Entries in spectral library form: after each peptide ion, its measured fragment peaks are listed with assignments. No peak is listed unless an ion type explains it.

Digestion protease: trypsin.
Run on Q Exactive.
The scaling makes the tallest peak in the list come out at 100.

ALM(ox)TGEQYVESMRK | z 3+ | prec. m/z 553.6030
101.071   18 <immonium Q>
102.056   14 <immonium E>
104.053   8 <immonium M>
129.103   23 <y1-H2O>
130.087   7 <y1-NH3>
136.076   100 <immonium Y>
147.113   7 <y1>
157.134   69 <a2>
159.077   11 <internal TG>
185.129   19 <b2>
187.072   9 <internal GE>
221.095   5 <internal M(ox)T-CO>
240.098   5 <internal EQ-H2O>
249.090   12 <internal M(ox)T>
258.108   5 <internal EQ>
261.125   4 <internal LM(ox)>
270.109   4 <internal TGE-H2O>
286.188   6 <y2-NH3>
288.120   5 <internal TGE>
303.214   6 <y2>
315.131   6 <internal GEQ>
416.180   4 <internal TGEQ>
504.225   6 <internal ESMR>
511.758   4 <y8-H2O++>
521.288   24 <y4>
632.314   11 <y5-H2O>
633.306   7 <y5-NH3>
650.333   75 <y5>
749.400   47 <y6>
895.426   3 <y7-NH3>
912.458   43 <y7>
1023.499   21 <y8-NH3>
1040.527   17 <y8>
1226.582   11 <y10>
How sure: 0.99

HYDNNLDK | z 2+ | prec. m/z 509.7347
110.072   100 <immonium H>
129.103   26 <y1-H2O>
130.087   16 <y1-NH3>
136.076   7 <immonium Y>
147.113   16 <y1>
230.078   3 <internal DN>
262.140   15 <y2>
273.135   23 <a2>
301.130   21 <b2>
398.148   6 <b3-H2O>
530.202   7 <b4>
644.244   18 <b5>
How sure: 0.99

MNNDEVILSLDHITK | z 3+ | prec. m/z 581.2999
102.056   12 <immonium E>
104.054   68 <immonium M>
110.072   31 <immonium H>
129.103   100 <y1-H2O>
130.087   31 <y1-NH3>
147.113   46 <y1>
246.091   14 <b2>
359.120   26 <internal NDE>
361.244   7 <y3>
366.179   22 <internal LDH>
453.212   27 <internal SLDH>
479.263   8 <internal LDHI>
498.304   24 <y4>
604.204   12 <b5>
613.335   10 <y5>
813.448   51 <y7>
926.529   41 <y8>
1039.610   13 <y9>
How sure: 0.99

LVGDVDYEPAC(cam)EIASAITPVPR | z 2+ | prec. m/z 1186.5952
136.076   13 <immonium Y>
185.165   19 <a2>
213.159   15 <b2>
251.102   7 <internal DY-CO>
255.146   3 <y2-NH3>
272.124   15 <internal VGD>
272.172   7 <y2>
279.097   6 <internal DY>
343.195   5 <internal IASA>
385.208   16 <b4>
387.149   7 <internal GDVD>
458.173   8 <internal EPAC(cam)>
468.293   16 <y4>
569.341   12 <y5>
840.490   8 <y8>
911.529   7 <y9>
1481.773   75 <y14>
1482.787   100 <y14 13C>
1610.804   12 <y15>
1773.891   6 <y16>
How sure: 0.99